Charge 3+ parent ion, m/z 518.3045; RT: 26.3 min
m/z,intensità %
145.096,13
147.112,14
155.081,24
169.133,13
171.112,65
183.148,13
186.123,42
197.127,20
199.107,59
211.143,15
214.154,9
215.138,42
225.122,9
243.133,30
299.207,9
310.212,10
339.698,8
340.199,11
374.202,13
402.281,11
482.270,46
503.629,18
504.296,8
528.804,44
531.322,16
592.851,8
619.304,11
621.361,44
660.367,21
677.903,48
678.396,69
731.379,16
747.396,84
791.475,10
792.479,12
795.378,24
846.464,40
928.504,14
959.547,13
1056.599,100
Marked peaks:
* 147.112 = y1
* 171.112 = a2
* 183.148 = internal PL-CO
* 186.123 = internal GK
* 199.107 = b2
* 211.143 = internal PL
* 299.207 = internal IGK
* 310.212 = internal PLV
* 374.202 = y6 2+
* 402.281 = y3
* 528.804 = y9 2+
* 531.322 = y4
* 592.851 = y10 2+
* 621.361 = y11 2+
* 660.367 = y5
* 677.903 = y12 2+
* 747.396 = y6
* 846.464 = y7
* 959.547 = y8
* 1056.599 = y9
Best hit: [+26.0157]-TAIGKPLVSEEVRK (85%)
Calculated monoisotopic mass: 1551.8984 Da | Explained intensity: 62% | Protein match: Peptidase family S33-like protein (Fjoh_2626, A5FGM2) | Species: Flavobacterium johnsoniae | Precursor neutral mass: 1551.892 Da

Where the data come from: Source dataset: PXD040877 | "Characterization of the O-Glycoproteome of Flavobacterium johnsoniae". The sample was taken from Flavobacterium johnsoniae UW101. Experimental condition: strain: UW101; material: soluble fraction; extract: SDS-PAGE gel bands, trypsin digest. The digestion used trypsin. Acquisition was done on Orbitrap Fusion Lumos.